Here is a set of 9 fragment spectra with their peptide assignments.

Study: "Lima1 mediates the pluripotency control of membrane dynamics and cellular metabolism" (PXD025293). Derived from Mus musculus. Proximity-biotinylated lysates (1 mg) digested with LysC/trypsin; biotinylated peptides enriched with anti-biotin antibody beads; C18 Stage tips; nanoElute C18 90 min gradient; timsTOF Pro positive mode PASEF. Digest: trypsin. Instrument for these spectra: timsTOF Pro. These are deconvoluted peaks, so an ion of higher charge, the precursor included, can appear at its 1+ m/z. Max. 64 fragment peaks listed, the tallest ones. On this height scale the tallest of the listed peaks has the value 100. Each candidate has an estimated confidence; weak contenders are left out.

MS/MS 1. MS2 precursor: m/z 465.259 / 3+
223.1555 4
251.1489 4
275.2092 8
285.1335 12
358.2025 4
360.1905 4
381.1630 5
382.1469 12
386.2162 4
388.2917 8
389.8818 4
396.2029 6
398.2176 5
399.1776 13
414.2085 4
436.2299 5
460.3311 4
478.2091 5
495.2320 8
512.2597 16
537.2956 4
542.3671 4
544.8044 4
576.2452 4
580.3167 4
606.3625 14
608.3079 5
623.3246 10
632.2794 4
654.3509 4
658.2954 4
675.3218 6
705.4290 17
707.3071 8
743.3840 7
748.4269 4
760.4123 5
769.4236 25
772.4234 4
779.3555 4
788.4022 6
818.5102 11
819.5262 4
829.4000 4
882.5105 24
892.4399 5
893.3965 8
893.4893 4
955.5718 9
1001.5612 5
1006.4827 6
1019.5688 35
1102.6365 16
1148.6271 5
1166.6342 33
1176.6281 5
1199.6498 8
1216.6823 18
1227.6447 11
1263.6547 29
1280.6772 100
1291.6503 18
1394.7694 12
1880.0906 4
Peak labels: 275.2092 [y2] | 388.2917 [y3] | 606.3625 [y5] | 769.4236 [y6] | 882.5105 [y7] | 1019.5688 [y8] | 1166.6342 [y9] | 1280.6772 [y10] | 512.2597 [b4] | 788.4022 [b6] | 1006.4827 [b8] | 542.3671 [y5-CH4SO] | 705.4290 [y6-CH4SO] | 818.5102 [y7-CH4SO] | 955.5718 [y8-CH4SO] | 1102.6365 [y9-CH4SO] | 1216.6823 [y10-CH4SO] | 1263.6547 [y10-NH3] | 495.2320 [b4-NH3] | 760.4123 [a6] | 223.1555 [int. HL-CO] | 251.1489 [int. HL] | 285.1335 [int. FH] | 398.2176 [int. FHL] | 399.1776 [int. NFH]
ID: LNFHLYM(+15.99)ALKK
P(correct): 99%
Alternatives: none close
Modifications: oxidation on M7
Bonds covered: 8 of 10
Organism: Mus musculus
Residues whose order the peaks leave open: M7-A8

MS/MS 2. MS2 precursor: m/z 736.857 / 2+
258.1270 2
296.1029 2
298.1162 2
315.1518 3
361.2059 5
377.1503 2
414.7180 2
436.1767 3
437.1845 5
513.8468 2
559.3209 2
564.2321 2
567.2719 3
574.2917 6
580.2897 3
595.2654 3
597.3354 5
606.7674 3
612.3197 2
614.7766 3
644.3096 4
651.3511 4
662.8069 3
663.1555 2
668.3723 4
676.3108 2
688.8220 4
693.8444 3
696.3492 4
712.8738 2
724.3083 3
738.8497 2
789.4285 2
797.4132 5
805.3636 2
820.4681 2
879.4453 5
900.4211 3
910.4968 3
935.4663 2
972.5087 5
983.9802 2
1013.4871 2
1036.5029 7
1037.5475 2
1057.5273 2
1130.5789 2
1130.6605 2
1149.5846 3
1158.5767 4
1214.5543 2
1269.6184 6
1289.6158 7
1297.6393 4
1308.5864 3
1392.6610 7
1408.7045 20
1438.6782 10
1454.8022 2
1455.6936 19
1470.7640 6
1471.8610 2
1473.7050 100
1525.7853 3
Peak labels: 361.2059 [y3] | 597.3354 [y5] | 668.3723 [y6] | 797.4132 [y7] | 910.4968 [y8] | 1057.5273 [y9] | 1158.5767 [y10] | 676.3108 [b5] | 805.3636 [b6] | 651.3511 [y6-NH3] | 1269.6184 [y11-NH3] | 298.1162 [b2-NH3] | 1308.5864 [b11-H2O]
ID: WQTM(+15.99)IEAHVDVK
P(correct): 90%
Alternatives: none close
Modifications: oxidation on M4
Bonds covered: 7 of 11
Residues whose order the peaks leave open: W1-Q2, H8-V9, D10-K12

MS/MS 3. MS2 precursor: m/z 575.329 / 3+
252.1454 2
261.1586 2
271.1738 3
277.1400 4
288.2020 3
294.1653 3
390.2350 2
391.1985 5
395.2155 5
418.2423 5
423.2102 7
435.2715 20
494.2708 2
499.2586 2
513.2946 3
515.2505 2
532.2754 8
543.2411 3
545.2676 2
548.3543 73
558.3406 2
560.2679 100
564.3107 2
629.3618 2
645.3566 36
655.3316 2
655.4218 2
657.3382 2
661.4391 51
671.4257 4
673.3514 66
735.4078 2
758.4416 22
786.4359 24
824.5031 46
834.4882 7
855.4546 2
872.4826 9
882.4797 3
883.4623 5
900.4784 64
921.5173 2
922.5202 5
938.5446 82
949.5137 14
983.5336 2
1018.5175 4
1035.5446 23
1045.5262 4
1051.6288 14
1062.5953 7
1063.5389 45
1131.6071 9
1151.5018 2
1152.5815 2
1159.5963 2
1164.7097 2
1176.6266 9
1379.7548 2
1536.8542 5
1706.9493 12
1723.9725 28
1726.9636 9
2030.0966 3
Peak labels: 288.2020 [y2] | 435.2715 [y3] | 548.3543 [y4] | 661.4391 [y5] | 824.5031 [y6] | 938.5446 [y7] | 1051.6288 [y8] | 1164.7097 [y9] | 294.1653 [b2] | 423.2102 [b3] | 560.2679 [b4] | 673.3514 [b5] | 786.4359 [b6] | 900.4784 [b7] | 1063.5389 [b8] | 532.2754 [b8++] | 1176.6266 [b9] | 645.3566 [b10++] | 271.1738 [y2-NH3] | 418.2423 [y3-NH3] | 921.5173 [y7-NH3] | 277.1400 [b2-NH3] | 543.2411 [b4-NH3] | 1045.5262 [b8-H2O] | 1159.5963 [b9-NH3] | 395.2155 [a3] | 758.4416 [a6] | 872.4826 [a7] | 1035.5446 [a8] | 1723.9725 [precursor] | 261.1586 [int. IF] | 390.2350 [int. YII] | 391.1985 [int. INY]
ID: HREHLINYIIFLR
P(correct): 99%
Alternatives: none close
Modifications: none
Bonds covered: 10 of 12
Organism: Mus musculus
Residues whose order the peaks leave open: H1-R2, L12-R13

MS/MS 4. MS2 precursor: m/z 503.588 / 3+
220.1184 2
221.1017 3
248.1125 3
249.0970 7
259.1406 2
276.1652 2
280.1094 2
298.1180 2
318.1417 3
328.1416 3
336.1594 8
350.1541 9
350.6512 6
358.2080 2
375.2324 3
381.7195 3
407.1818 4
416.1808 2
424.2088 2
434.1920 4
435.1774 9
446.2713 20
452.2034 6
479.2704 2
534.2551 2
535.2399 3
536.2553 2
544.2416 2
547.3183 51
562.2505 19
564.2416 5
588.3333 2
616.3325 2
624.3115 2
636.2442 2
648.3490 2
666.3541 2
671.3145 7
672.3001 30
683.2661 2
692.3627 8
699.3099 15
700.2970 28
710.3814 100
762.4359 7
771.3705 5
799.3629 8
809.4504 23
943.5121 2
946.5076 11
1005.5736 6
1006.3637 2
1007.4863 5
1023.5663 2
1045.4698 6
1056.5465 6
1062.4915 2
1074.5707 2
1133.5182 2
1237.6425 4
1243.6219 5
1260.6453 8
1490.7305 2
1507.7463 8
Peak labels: 276.1652 [y2] | 375.2324 [y3] | 446.2713 [y4] | 547.3183 [y5] | 710.3814 [y6] | 809.4504 [y7] | 946.5076 [y8] | 1074.5707 [y9] | 1260.6453 [y10] | 249.0970 [b2] | 435.1774 [b3] | 700.2970 [b5] | 350.6512 [b5++] | 799.3629 [b6] | 259.1406 [y2-NH3] | 358.2080 [y3-NH3] | 692.3627 [y6-H2O] | 1056.5465 [y9-H2O] | 1243.6219 [y10-NH3] | 683.2661 [b5-NH3] | 1045.4698 [b8-H2O] | 221.1017 [a2] | 407.1818 [a3] | 672.3001 [a5] | 771.3705 [a6] | 452.2034 [int. HWQ]
ID: (-17.03)-QHWQHVYTAVTR
P(correct): 90%
Alternatives: none close
Modifications: cyclisation to pyroglutamate on the N-terminus
Bonds covered: 9 of 11
Organism: Mus musculus
Residues whose order the peaks leave open: Q1-H2, T11-R12

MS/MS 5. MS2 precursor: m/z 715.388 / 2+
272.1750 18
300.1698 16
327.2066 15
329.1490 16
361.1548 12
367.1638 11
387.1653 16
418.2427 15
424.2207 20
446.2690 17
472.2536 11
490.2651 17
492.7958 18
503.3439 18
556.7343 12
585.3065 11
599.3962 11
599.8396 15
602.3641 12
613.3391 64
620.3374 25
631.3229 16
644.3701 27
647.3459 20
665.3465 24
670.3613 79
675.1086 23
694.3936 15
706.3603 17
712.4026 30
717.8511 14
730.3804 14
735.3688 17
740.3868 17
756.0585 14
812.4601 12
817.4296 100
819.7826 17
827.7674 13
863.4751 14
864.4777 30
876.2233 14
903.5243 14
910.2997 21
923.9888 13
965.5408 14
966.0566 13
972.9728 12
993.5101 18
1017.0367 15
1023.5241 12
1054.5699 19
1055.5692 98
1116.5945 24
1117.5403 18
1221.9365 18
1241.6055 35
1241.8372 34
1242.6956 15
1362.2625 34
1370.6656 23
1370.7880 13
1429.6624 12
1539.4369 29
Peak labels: 670.3613 [y6] | 1116.5945 [y9] | 613.3391 [b5] | 817.4296 [b7] | 993.5101 [b9-H2O]
ID: AEIWIFGPPPFR
P(correct): 90%
Alternatives: none close
Modifications: none
Bonds covered: 4 of 11
Residues whose order the peaks leave open: A1-I3, W4-I5, P8-R12

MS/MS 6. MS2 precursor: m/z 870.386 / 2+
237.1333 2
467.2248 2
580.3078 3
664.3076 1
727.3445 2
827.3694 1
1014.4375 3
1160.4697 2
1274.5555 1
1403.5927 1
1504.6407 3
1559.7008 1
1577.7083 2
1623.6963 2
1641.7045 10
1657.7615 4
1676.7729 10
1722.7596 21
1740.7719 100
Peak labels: 664.3076 [y4] | 827.3694 [y5] | 1160.4697 [y8] | 237.1333 [b2] | 467.2248 [b4] | 580.3078 [b5] | 727.3445 [b6]
ID: VHTELM(+15.99)GEYYYYR
P(correct): 90%
Alternatives: none close
Modifications: oxidation on M6
Bonds covered: 6 of 12
Organism: Mus musculus
Residues whose order the peaks leave open: V1-H2, T3-E4, G7-E8, Y10-R13

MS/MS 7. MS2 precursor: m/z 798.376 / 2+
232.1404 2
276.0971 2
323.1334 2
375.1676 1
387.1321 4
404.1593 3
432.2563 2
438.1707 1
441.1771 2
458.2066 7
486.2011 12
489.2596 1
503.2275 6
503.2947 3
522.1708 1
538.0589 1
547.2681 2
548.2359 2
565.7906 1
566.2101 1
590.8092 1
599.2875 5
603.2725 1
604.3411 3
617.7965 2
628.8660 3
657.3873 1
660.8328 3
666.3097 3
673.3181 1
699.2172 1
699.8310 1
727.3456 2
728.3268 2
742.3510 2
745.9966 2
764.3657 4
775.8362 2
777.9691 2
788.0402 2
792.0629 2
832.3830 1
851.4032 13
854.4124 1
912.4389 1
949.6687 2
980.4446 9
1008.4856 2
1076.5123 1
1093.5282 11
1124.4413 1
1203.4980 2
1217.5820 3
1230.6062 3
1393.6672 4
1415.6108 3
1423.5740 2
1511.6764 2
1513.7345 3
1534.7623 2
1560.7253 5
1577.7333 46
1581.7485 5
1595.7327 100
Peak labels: 232.1404 [y2] | 432.2563 [y4] | 503.2947 [y5] | 604.3411 [y6] | 764.3657 [y7] | 851.4032 [y8] | 980.4446 [y9] | 1093.5282 [y10] | 547.2681 [y10++] | 660.8328 [y12++] | 404.1593 [b3] | 503.2275 [b4] | 832.3830 [b7] | 1076.5123 [y10-NH3] | 387.1321 [b3-NH3] | 486.2011 [b4-NH3] | 599.2875 [b5-NH3] | 727.3456 [b6-H2O] | 728.3268 [b6-NH3] | 375.1676 [int. M(+15.99)QV]
ID: QM(+15.99)QVLESC(+57.02)TATVGR
P(correct): 99%
Alternatives: none close
Modifications: oxidation on M2 and carbamidomethylation on C8
Bonds covered: 10 of 13
Organism: Mus musculus
Residues whose order the peaks leave open: Q1-M2, T11-V12, G13-R14

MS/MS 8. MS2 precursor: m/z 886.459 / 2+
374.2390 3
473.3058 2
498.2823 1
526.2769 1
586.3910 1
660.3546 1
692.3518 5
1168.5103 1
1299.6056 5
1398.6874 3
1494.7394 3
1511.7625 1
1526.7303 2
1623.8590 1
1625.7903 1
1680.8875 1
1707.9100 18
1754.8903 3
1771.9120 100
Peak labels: 374.2390 [y3] | 473.3058 [y4] | 586.3910 [y5] | 692.3518 [y11++] | 1511.7625 [y12] | 526.2769 [b4] | 1299.6056 [b10] | 1398.6874 [b11] | 1526.7303 [b12] | 1625.7903 [b13] | 660.3546 [y11-CH4SO++] | 1494.7394 [y12-NH3] | 1168.5103 [b9-H2O] | 498.2823 [a4] | 1771.9120 [precursor]
ID: FLQHM(+15.99)QQEQIVQVK
P(correct): 99%
Alternatives: none close
Modifications: oxidation on M5
Bonds covered: 8 of 13
Organism: Mus musculus
Residues whose order the peaks leave open: F1-L2, M5-Q9

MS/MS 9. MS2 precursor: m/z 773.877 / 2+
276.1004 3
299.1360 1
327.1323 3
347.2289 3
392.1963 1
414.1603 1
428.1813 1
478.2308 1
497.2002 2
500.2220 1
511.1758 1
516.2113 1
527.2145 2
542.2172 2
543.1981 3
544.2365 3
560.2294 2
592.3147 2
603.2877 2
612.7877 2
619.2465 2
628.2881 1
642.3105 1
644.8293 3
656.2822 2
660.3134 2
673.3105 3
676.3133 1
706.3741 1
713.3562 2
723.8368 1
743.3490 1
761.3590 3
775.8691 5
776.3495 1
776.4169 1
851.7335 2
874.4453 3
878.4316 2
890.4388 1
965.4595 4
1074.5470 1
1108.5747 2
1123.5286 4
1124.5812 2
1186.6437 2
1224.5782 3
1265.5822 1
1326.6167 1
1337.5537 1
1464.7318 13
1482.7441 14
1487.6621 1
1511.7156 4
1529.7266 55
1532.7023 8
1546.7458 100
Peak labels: 392.1963 [y4] | 603.2877 [y6] | 660.3134 [y7] | 761.3590 [y8] | 874.4453 [y9] | 1124.5812 [y11] | 276.1004 [b2] | 560.2294 [b4] | 673.3105 [b5] | 743.3490 [y8-H2O] | 542.2172 [b4-H2O] | 543.1981 [b4-NH3] | 656.2822 [b5-NH3] | 1326.6167 [b12-NH3] | 1546.7458 [precursor]
ID: QM(+15.99)FHIITGPNMGGK
P(correct): 90%
Alternatives: none close
Modifications: oxidation on M2
Bonds covered: 8 of 13
Organism: Mus musculus
Residues whose order the peaks leave open: Q1-M2, P9-N10, M11-K14